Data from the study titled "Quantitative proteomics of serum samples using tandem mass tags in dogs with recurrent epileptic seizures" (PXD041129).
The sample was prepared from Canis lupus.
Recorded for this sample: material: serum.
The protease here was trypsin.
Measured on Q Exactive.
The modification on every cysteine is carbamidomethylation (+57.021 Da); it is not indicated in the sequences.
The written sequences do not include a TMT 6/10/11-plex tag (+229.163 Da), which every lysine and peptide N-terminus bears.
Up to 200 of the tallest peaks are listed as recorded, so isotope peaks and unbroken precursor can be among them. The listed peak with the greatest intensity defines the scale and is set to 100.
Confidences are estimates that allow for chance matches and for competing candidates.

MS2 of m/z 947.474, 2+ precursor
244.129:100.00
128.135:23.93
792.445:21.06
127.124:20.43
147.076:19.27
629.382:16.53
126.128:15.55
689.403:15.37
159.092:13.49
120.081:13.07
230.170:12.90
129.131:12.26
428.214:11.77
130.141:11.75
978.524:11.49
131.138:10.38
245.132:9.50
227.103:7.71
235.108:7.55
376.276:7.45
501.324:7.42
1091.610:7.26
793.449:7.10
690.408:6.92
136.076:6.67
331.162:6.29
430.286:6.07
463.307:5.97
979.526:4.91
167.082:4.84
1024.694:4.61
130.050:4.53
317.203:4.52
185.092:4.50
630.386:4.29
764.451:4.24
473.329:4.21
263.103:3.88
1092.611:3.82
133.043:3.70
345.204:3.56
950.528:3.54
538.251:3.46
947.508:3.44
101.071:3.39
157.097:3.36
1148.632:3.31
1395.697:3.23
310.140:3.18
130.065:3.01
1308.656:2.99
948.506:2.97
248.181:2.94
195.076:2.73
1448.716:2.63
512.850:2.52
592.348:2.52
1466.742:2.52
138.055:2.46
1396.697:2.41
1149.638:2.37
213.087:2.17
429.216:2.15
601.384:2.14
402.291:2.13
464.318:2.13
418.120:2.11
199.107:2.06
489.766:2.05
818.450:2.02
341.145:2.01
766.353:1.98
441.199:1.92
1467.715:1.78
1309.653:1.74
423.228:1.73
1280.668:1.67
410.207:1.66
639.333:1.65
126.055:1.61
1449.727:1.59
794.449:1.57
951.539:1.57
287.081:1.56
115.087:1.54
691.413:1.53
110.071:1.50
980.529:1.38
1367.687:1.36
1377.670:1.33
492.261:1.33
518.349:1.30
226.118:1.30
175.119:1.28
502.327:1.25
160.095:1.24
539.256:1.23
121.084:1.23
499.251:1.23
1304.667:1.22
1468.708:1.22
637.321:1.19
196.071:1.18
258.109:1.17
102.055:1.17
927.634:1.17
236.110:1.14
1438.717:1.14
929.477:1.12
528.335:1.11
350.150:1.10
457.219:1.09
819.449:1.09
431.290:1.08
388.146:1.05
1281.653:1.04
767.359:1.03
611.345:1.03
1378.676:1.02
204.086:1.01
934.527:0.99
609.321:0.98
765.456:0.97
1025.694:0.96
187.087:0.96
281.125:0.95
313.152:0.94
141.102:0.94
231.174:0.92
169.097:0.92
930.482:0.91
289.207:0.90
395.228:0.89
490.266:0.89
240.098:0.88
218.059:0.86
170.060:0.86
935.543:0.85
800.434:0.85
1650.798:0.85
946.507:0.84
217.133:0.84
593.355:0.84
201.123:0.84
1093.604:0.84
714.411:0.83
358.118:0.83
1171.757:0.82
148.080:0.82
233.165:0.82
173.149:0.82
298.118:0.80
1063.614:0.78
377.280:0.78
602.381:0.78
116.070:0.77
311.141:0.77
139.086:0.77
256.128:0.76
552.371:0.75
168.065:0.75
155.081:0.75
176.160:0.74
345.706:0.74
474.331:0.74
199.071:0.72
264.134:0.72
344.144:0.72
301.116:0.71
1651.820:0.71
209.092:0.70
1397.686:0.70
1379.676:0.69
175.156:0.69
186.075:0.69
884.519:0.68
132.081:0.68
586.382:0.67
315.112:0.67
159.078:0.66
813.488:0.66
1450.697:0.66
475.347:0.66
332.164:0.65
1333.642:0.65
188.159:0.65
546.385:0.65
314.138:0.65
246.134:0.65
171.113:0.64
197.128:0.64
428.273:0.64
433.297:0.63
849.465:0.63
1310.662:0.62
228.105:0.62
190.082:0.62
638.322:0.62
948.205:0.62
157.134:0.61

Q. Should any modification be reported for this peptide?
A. None.

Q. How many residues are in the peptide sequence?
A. Residues: 15.

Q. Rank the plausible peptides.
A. SIAQYWLGCSAPSPQ (99%)

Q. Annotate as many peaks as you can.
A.
244.129 → y2
128.135 → reporter
792.445 → b5
127.124 → reporter
147.076 → y1
629.382 → b4
126.128 → reporter
159.092 → immonium W
230.170 → intact tag
129.131 → reporter
428.214 → y4
130.141 → reporter
978.524 → b6
131.138 → reporter
245.132 → y2+i
227.103 → y2-NH3
501.324 → b3
1091.610 → b7
793.449 → b5+i
136.076 → immonium Y
331.162 → y3
430.286 → b2
979.526 → b6+i
167.082 → internal-PS-H2O
317.203 → b1
185.092 → internal-PS
630.386 → b4+i
764.451 → a5
473.329 → a3
1092.611 → b7+i
133.043 → immonium C(cam)
950.528 → a6
101.071 → immonium Q
157.097 → internal-PS-CO
1148.632 → b8
1395.697 → b10
1308.656 → b9
1448.716 → b11-H2O
1466.742 → b11
1396.697 → b10+i
1149.638 → b8+i
429.216 → y4+i
601.384 → a4
402.291 → a2
1309.653 → b9+i
1280.668 → a9
410.207 → y4-H2O
1449.727 → b11-H2O+i
794.449 → b5+2i
951.539 → a6+i
980.529 → b6+2i
226.118 → y2-H2O
502.327 → b3+i
160.095 → immonium W+i
499.251 → y5
350.150 → internal-YW
431.290 → b2+i
765.456 → a5+i
313.152 → y3-H2O
141.102 → internal-AP-CO
231.174 → intact tag+i
169.097 → internal-AP
289.207 → a1
218.059 → internal-GC
148.080 → y1+i
1063.614 → a7
256.128 → internal-SAP
474.331 → a3+i
159.078 → internal-SA
332.164 → y3+i
314.138 → y3-NH3
246.134 → y2+2i
171.113 → internal-LG
1310.662 → b9+2i
228.105 → y2-NH3+i

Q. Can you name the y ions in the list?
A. y1, y2, y3, y4 and y5.

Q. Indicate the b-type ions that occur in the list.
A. b1, b2, b3, b4, b5, b6, b7, b8, b9, b10 and b11.

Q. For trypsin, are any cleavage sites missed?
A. None.